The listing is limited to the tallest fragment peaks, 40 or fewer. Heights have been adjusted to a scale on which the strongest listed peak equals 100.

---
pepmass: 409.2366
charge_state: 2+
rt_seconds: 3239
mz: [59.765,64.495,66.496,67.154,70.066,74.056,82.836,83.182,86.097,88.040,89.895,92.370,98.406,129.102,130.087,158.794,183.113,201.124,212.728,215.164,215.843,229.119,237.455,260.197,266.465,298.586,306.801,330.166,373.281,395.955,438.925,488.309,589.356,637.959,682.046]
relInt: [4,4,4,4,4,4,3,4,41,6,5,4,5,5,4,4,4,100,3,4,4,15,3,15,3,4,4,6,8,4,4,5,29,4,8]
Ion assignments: {"y2 +LK": 260.20, "y3 +L": 373.28, "y4 +D": 488.31, "y5 +T": 589.36, "b2 +DL": 229.12, "b3 +T": 330.17, "y1-H2O": 129.10, "y1-NH3": 130.09, "a1": 88.04, "a2": 201.12, "L/I immonium": 86.10}
Interpretation: DLTDLLK
P(correct): 95%
Calculated monoisotopic mass: 816.4593 Da | Intensity explained: 70% | Backbone bonds with an ion: 4 of 6 | Source protein: Slr0105 protein (slr0105, Q55876) | Position in protein: 218-224 | Protein's organism: Synechocystis sp. | Observed mass: 816.459 Da | Order not fixed by the main ion series: D1-L2, L6-K7

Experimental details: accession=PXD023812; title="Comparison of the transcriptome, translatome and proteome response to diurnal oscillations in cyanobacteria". Sample: Synechocystis sp. PCC 6803 substr. GT-I. Experimental condition: strain: PCC 6803 substrain GT-I; material: cells; medium: BG-11; setting: turbidostat photobioreactor, artificial day-night light regime, 7% CO2. Proteins were proteolysed with trypsin. Recorded with HCD fragmentation (instrument: Q Exactive HF).